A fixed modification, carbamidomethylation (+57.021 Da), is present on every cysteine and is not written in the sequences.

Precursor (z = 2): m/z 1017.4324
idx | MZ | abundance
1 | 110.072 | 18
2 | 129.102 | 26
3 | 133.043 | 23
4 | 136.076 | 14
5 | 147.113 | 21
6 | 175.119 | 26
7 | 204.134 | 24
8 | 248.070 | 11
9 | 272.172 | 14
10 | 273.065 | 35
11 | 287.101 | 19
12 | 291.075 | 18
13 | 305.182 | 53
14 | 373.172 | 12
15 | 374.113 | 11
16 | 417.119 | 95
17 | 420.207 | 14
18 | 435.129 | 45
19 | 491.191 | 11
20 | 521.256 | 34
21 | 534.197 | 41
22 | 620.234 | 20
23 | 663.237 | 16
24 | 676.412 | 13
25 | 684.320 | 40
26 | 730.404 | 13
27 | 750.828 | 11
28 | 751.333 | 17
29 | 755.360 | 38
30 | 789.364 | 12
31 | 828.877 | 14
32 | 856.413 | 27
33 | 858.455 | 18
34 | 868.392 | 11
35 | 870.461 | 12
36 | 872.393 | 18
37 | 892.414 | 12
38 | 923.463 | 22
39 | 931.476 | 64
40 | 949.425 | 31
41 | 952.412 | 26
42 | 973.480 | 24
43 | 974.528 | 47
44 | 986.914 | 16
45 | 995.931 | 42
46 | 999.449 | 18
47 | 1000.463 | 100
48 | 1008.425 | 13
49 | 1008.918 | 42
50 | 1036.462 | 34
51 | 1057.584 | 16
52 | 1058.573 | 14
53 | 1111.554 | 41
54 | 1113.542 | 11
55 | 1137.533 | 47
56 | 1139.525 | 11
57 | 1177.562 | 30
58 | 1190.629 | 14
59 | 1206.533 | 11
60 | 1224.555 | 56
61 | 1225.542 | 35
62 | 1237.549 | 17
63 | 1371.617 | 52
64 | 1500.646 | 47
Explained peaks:
mz,ion
147.11,y1 +K
204.13,y2 +G
305.18,y3 +T
420.21,y4 +D
521.26,y5 +T
684.32,y6 +Y
755.36,y7 +A
892.41,y8 +H
949.43,y9 +G
1036.46,y10 +S
1224.56,y12 +ST
1371.62,y13 +F
1500.65,y14 +E
750.83,y14++
828.88,y16++ +GV
872.39,y17++ +S
952.41,y18++ +C
291.08,b2 +[Carbamyl]-SC
435.13,b4 +SG
534.20,b5 +V
663.24,b6 +E
129.10,y1-H2O
1206.53,y12-H2O
273.07,b2-H2O
417.12,b4-H2O
1008.43,p-H2O++
1008.92,p-NH3++
248.07,CS internal
373.17,SGVE internal
110.07,Imm-H
133.04,Imm-C(cam)
136.08,Imm-Y
751.33,y14++ 13C
Candidates, best first:
  [Carbamyl]-SCSGVEFSTSGHAYTDTGK [0.99]
Modified residues: carbamylation on the N-terminus
Theoretical neutral mass: 2032.8432 Da
Precursor error: +3.4 ppm
Bond coverage: 17 of 18
Order not fixed by the main ion series: S8-T9

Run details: Species of origin: Homo sapiens. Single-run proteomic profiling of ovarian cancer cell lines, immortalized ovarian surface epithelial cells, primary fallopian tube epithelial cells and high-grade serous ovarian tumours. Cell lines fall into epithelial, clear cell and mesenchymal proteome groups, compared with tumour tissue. Peptides were generated by digestion with trypsin. Fragmentation: HCD.